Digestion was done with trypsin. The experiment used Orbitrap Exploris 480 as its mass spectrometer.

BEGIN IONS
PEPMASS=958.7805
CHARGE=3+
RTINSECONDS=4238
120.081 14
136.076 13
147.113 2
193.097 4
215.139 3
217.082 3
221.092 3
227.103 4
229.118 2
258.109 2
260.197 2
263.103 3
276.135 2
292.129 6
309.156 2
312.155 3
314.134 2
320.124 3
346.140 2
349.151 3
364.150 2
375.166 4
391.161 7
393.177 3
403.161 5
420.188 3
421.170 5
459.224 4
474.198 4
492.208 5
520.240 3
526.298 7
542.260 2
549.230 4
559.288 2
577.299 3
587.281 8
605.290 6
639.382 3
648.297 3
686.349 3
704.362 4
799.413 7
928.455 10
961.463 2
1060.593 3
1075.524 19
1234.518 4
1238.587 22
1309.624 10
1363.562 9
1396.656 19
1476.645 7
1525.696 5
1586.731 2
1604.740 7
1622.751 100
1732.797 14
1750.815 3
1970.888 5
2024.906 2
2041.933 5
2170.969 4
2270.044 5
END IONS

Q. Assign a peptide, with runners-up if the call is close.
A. AGFDTLVEAGYQPESAYFEC[Carbamidomethyl]LHELK
Estimated probability: 99%
Alternatives: none

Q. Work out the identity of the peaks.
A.
120.081  imm F
136.076  imm Y
147.113  y1
193.097  internal GY-CO
215.139  internal TL
217.082  internal DT
221.092  internal GY
227.103  internal PE
229.118  internal VE
258.109  internal EAG
260.197  y2
263.103  internal FD
276.135  b3
292.129  internal YQ
314.134  internal PES
320.124  internal GFD
346.140  internal FDT-H2O
349.151  internal GYQ
364.150  internal FDT
391.161  b4
420.188  internal AGYQ
421.170  internal GFDT
474.198  b5-H2O
492.208  b5
526.298  y4
577.299  a6
587.281  b6-H2O
605.290  b6
639.382  y5
686.349  b7-H2O
704.362  b7
799.413  y6
928.455  y7
961.463  b10
1075.524  y8
1238.587  y9
1309.624  y10
1396.656  y11
1525.696  y12
1604.740  y13-H2O
1622.751  y13
1732.797  y14-H2O
1750.815  y14
1970.888  y16
2024.906  y17-NH3
2041.933  y17
2170.969  y18
2270.044  y19

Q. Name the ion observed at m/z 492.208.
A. The peak at m/z 492.208 is the ion b5, which here means the first 5 residues (AGFDT), charge 1+.

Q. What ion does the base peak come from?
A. The annotation at m/z 1622.751 is y13, which stands for the last 13 residues (PESAYFECLHELK), charge 1+.

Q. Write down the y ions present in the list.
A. y1, y2, y4, y5, y6, y7, y8, y9, y10, y11, y12, y13, y14, y16, y17, y18 and y19.